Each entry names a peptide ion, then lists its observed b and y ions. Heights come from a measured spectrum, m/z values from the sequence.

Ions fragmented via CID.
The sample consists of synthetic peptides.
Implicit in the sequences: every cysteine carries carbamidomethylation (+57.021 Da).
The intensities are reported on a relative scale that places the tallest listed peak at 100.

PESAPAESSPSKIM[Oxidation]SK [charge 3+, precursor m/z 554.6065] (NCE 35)
pic 227.103 / 10 b2, pic 234.145 / 1 y2, pic 311.683 / 1 y5++, pic 314.135 / 2 b3, pic 355.199 / 1 y6++, pic 381.180 / 1 y3, pic 385.172 / 6 b4, pic 403.726 / 11 y7++
pic 447.242 / 3 y8++, pic 482.225 / 1 b5, pic 490.758 / 14 y9++, pic 494.264 / 2 y4, pic 590.798 / 1 y11++, pic 622.359 / 1 y5, pic 639.324 / 40 y12++, pic 641.320 / 1 b13++
pic 674.842 / 8 y13++, pic 682.304 / 5 b7, pic 709.391 / 8 y6, pic 714.837 / 1 b14++, pic 718.359 / 100 y14++, pic 758.353 / 1 b15++, pic 769.336 / 1 b8, pic 782.880 / 23 y15++
pic 806.444 / 10 y7, pic 856.368 / 1 b9, pic 893.476 / 2 y8, pic 953.421 / 1 b10, pic 980.508 / 2 y9, pic 1040.453 / 1 b11, pic 1109.551 / 1 y10, pic 1168.548 / 1 b12
pic 1180.588 / 1 y11, pic 1277.641 / 1 y12

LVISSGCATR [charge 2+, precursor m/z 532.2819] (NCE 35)
pic 175.119 / 12 y1, pic 213.160 / 40 b2, pic 276.167 / 5 y2, pic 326.148 / 18 y6++, pic 326.244 / 18 b3, pic 347.204 / 4 y3, pic 369.664 / 5 y7++, pic 413.276 / 12 b4
pic 426.206 / 60 y8++, pic 475.740 / 15 y9++, pic 500.308 / 12 b5, pic 507.234 / 4 y4, pic 557.329 / 5 b6, pic 564.256 / 27 y5, pic 651.288 / 25 y6, pic 717.360 / 2 b7
pic 738.320 / 63 y7, pic 788.397 / 11 b8, pic 851.404 / 100 y8, pic 889.445 / 4 b9, pic 950.472 / 4 y9

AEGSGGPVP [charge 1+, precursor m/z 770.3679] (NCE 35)
pic 258.108 / 1 b3, pic 312.192 / 2 y3, pic 369.213 / 2 y4, pic 402.162 / 1 b5, pic 426.235 / 2 y5, pic 459.183 / 1 b6, pic 513.267 / 2 y6, pic 556.236 / 1 b7
pic 570.288 / 3 y7, pic 655.305 / 100 b8, pic 699.331 / 1 y8

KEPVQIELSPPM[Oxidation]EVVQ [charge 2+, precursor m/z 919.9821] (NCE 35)
pic 258.145 / 1 b2, pic 345.213 / 1 y3, pic 355.198 / 1 b3, pic 454.266 / 4 b4, pic 469.271 / 1 b8++, pic 474.256 / 1 y4, pic 561.314 / 1 b10++, pic 582.325 / 3 b5
pic 621.291 / 1 y5, pic 683.358 / 1 b12++, pic 695.409 / 16 b6, pic 718.344 / 3 y6, pic 747.879 / 2 b13++, pic 797.413 / 32 b14++, pic 815.397 / 100 y7, pic 824.451 / 11 b7
pic 846.948 / 72 b15++, pic 902.429 / 34 y8, pic 937.535 / 27 b8, pic 1015.513 / 7 y9, pic 1024.567 / 94 b9, pic 1121.620 / 2 b10, pic 1144.555 / 13 y10, pic 1218.673 / 1 b11
pic 1257.640 / 4 y11, pic 1365.708 / 1 b12, pic 1385.698 / 3 y12, pic 1484.766 / 1 y13, pic 1494.751 / 2 b13, pic 1581.819 / 4 y14, pic 1593.819 / 6 b14, pic 1692.888 / 2 b15
pic 1710.862 / 1 y15

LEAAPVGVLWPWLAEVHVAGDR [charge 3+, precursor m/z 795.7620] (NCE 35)
pic 243.134 / 2 b2, pic 314.171 / 4 b3, pic 327.670 / 1 y6++, pic 347.167 / 1 y3, pic 385.208 / 5 b4, pic 418.204 / 1 y4, pic 441.725 / 1 y8++, pic 477.244 / 1 y9++
pic 482.261 / 1 b5, pic 517.273 / 1 y5, pic 533.786 / 1 y10++, pic 581.329 / 2 b6, pic 626.825 / 1 y11++, pic 638.351 / 1 b7, pic 654.332 / 1 y6, pic 675.352 / 5 y12++
pic 737.419 / 2 b8, pic 753.400 / 1 y7, pic 768.391 / 14 y13++, pic 824.933 / 8 y14++, pic 850.503 / 3 b9, pic 874.468 / 3 y15++, pic 882.443 / 1 y8, pic 902.978 / 12 y16++
pic 935.007 / 1 b17++, pic 952.513 / 2 y17++, pic 953.480 / 1 y9, pic 984.541 / 1 b18++, pic 1001.039 / 100 y18++, pic 1020.059 / 1 b19++, pic 1036.557 / 9 y19++, pic 1036.583 / 9 b10
pic 1048.570 / 1 b20++, pic 1066.564 / 1 y10, pic 1072.076 / 27 y20++, pic 1106.083 / 1 b21++, pic 1133.635 / 1 b11, pic 1136.597 / 1 y21++, pic 1252.643 / 1 y11, pic 1319.715 / 1 b12
pic 1349.696 / 2 y12, pic 1503.836 / 1 b14, pic 1535.775 / 1 y13, pic 1648.859 / 1 y14, pic 1731.947 / 1 b16, pic 1804.949 / 1 y16

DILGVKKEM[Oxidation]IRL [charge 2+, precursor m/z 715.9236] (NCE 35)
pic 229.118 / 8 b2, pic 288.203 / 5 y2, pic 342.202 / 7 b3, pic 399.224 / 34 b4, pic 401.287 / 6 y3, pic 403.234 / 2 y6++, pic 442.266 / 2 b8++, pic 467.281 / 10 y7++
pic 498.292 / 17 b5, pic 516.815 / 11 y8++, pic 545.326 / 30 y9++, pic 548.323 / 13 y4, pic 572.326 / 3 b10++, pic 601.868 / 83 y10++, pic 626.387 / 38 b6, pic 650.376 / 66 b11++
pic 658.410 / 100 y11++, pic 677.365 / 38 y5, pic 754.482 / 12 b7, pic 805.460 / 58 y6, pic 883.525 / 10 b8, pic 933.555 / 66 y7, pic 1030.560 / 3 b9, pic 1032.623 / 9 y8
pic 1089.645 / 22 y9, pic 1143.644 / 4 b10, pic 1202.729 / 5 y10, pic 1299.745 / 1 b11

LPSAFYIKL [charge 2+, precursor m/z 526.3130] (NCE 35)
pic 211.144 / 8 b2, pic 260.197 / 8 y2, pic 298.176 / 2 b3, pic 342.210 / 2 y5++, pic 369.213 / 2 b4, pic 373.281 / 2 y3, pic 377.729 / 1 y6++, pic 421.245 / 1 y7++
pic 460.766 / 8 b8++, pic 469.771 / 100 y8++, pic 516.282 / 3 b5, pic 536.344 / 5 y4, pic 679.345 / 7 b6, pic 683.413 / 11 y5, pic 754.450 / 4 y6, pic 792.429 / 21 b7
pic 841.482 / 24 y7, pic 920.524 / 6 b8, pic 938.535 / 9 y8

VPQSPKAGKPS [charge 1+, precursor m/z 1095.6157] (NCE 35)
pic 388.219 / 1 y4, pic 412.219 / 3 b4, pic 459.256 / 1 y5, pic 509.272 / 1 b5, pic 587.351 / 2 y6, pic 637.367 / 9 b6, pic 684.404 / 13 y7, pic 708.404 / 11 b7
pic 765.425 / 15 b8, pic 771.436 / 24 y8, pic 893.520 / 100 b9, pic 899.495 / 1 y9, pic 990.573 / 2 b10, pic 996.547 / 4 y10

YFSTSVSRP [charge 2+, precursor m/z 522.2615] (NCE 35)
pic 229.640 / 1 y4++, pic 272.172 / 9 y2, pic 311.139 / 54 b2, pic 359.204 / 31 y3, pic 367.196 / 4 y7++, pic 398.171 / 25 b3, pic 440.730 / 13 y8++, pic 458.272 / 51 y4
pic 464.730 / 67 b8++, pic 545.304 / 11 y5, pic 586.251 / 4 b5, pic 646.352 / 13 y6, pic 685.319 / 9 b6, pic 733.384 / 100 y7, pic 772.351 / 1 b7, pic 880.452 / 2 y8
pic 928.452 / 47 b8